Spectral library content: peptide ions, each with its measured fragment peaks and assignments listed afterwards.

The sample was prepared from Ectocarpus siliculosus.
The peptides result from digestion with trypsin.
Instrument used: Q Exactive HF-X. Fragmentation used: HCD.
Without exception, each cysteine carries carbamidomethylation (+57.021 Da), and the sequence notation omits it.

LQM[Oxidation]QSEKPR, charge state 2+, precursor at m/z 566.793
84.081 56% "immonium K-17"
86.097 36% "immonium L/I"
101.108 11% "immonium K"
129.103 100%
131.118 29%
155.118 9%
165.069 3%
175.119 29% "y1"
197.165 12%
212.103 3%
214.155 4% "a2"
215.690 3%
215.715 7%
224.176 7%
225.124 14% "b2-17"
225.159 3%
242.150 37% "b2"
242.186 11%
272.172 24% "y2"
276.101 8%
302.277 4%
303.214 18%
313.224 5%
389.184 4% "b3"
400.268 15% "y3"
410.722 4%
414.224 6%
441.279 3%
445.737 5%
446.230 21%
461.232 3%
469.245 4%
469.738 13%
478.250 5% "y8-64^2+"
501.247 15% "y8-18^2+"
501.741 23% "y8-17^2+"
502.779 8%
509.282 6%
510.249 9% "y8^2+"
517.276 11%
526.279 4%
529.308 7% "y4"
533.305 3%
534.794 32% "precursor-64^2+"
549.273 9%
557.822 9%
558.316 18%
616.341 20% "y5"
691.379 8%
692.373 11%
744.400 20% "y6"
763.406 4%
819.428 10%
820.438 24%
827.437 30% "y7-64"
830.436 7%
873.443 4%
874.425 5%
890.470 27%
891.466 93%
893.450 7%
958.524 3%
1003.549 5%
1004.554 33%
Match confidence: confident, 99%

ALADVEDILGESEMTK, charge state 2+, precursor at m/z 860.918
120.081 48%
129.103 54% "y1-18"
136.063 13%
136.076 100%
141.102 10%
147.113 21% "y1"
152.057 14%
155.082 11%
157.134 30% "a2"
159.092 17%
169.097 15%
169.134 10%
171.113 11%
173.129 11%
175.119 36%
185.092 11%
185.129 44% "b2"
185.166 21%
201.123 13%
202.107 12%
213.160 20%
216.100 13%
216.120 12%
226.119 12%
228.135 10%
230.078 14%
231.098 10%
237.124 18%
244.165 28%
256.167 11% "b3"
286.141 12% "int(ADV)"
297.108 14%
302.266 20%
311.172 10%
357.177 15%
371.191 21% "b4"
399.223 11% "int(LADV)"
595.276 15% "y5"
685.340 11%
714.326 10% "b7"
748.398 20%
762.416 10%
764.925 29%
781.335 38% "y7"
791.912 10%
827.417 10% "b8"
833.393 21%
843.474 24%
852.394 12% "precursor-17^2+"
852.935 16%
857.432 10%
885.940 11%
894.419 31% "y8"
895.443 13%
1007.498 16% "y9"
1027.529 19%
1055.533 21%
1069.576 24%
1122.537 27% "y10"
1251.580 34% "y11"
1350.643 13% "y12"
1465.684 10% "y13"
1536.708 10% "y14"
1537.711 13% "y14 13C"
Match confidence: confident, 99%

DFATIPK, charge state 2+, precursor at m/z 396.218
69.071 4%
70.066 7% "immonium P"
72.082 5%
81.071 11%
84.081 18% "immonium K-17"
86.097 66% "immonium L/I"
87.056 4%
88.040 6% "a1"
102.092 15%
120.081 31% "immonium F"
123.117 47%
129.103 22% "y1-18"
130.087 11% "y1-17"
136.076 12%
143.094 45%
145.049 5%
147.113 23% "y1"
156.102 4%
175.087 10%
175.119 3%
179.038 7%
184.133 13%
190.087 3%
193.139 18%
199.181 4%
202.108 35%
211.009 13%
215.116 5%
216.123 6%
217.097 6%
218.150 9%
226.051 4%
226.155 13% "y2-18"
227.139 4% "y2-17"
234.178 3%
235.108 100% "a2"
244.166 82% "y2"
245.146 8%
263.103 15% "b2"
268.165 5%
284.186 9%
284.518 5%
284.684 16%
302.196 10%
302.284 3%
324.218 4%
332.195 4%
332.532 3%
333.211 5%
334.727 7%
341.242 3%
345.238 5%
346.150 9%
357.248 5% "y3"
384.734 5%
434.782 3%
458.299 5% "y4"
481.247 4%
485.285 6%
511.323 4% "y5-18"
529.338 20% "y5"
536.308 5%
537.791 11%
555.365 7%
Match confidence: confident, 99%

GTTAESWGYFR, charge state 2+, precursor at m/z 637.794
102.056 77% "immonium E"
110.072 18%
116.017 24%
120.081 58% "immonium F"
126.055 14%
129.103 58%
130.087 24%
131.082 13% "a2"
133.043 63%
136.076 45% "immonium Y"
145.097 14%
147.113 33%
159.077 13% "b2"
173.092 21%
175.119 22% "y1"
195.113 15%
198.136 13%
202.107 12%
213.087 13%
224.103 16%
233.129 34%
242.114 36% "b3-18"
243.134 17%
254.161 12%
261.124 14%
302.664 20%
313.150 12% "b4-18"
328.661 22%
330.182 23%
358.177 20%
360.168 26%
369.189 20%
374.166 12%
402.181 16%
404.197 27%
411.696 21%
440.226 50%
460.222 100%
516.249 31%
542.272 35% "y4"
562.265 36%
585.277 16%
587.295 43%
656.316 40%
676.286 24%
725.325 15%
728.352 29% "y5"
747.324 54%
749.322 20%
789.376 21%
791.341 12%
815.385 57% "y6"
822.384 49%
832.414 21%
860.410 26%
890.416 15%
918.415 65%
919.433 88%
944.426 44% "y7"
961.457 21%
962.461 31%
989.451 38%
990.455 55%
1015.463 28% "y8"
Match confidence: confident, 99%